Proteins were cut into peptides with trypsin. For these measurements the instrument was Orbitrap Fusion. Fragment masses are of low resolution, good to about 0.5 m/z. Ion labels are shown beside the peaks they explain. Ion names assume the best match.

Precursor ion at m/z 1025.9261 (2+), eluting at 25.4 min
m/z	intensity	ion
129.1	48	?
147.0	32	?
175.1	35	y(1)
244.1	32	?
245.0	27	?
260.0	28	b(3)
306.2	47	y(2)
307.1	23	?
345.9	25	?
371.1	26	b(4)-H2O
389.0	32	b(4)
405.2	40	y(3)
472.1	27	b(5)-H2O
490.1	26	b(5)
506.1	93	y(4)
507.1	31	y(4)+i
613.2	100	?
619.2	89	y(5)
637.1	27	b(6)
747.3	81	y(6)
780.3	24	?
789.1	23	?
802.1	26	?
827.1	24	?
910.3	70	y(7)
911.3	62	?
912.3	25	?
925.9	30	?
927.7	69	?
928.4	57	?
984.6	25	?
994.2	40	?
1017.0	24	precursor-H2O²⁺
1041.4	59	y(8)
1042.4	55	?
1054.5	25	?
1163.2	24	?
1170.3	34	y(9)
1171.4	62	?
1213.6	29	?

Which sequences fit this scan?
SGDETM(+15.99)DEEMYQLTVMR
Est. probability: 0.95
Could also be: none close

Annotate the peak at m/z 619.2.
m/z 619.2 corresponds to y(5), i.e. the last 5 residues (LTVMR), charge 1+.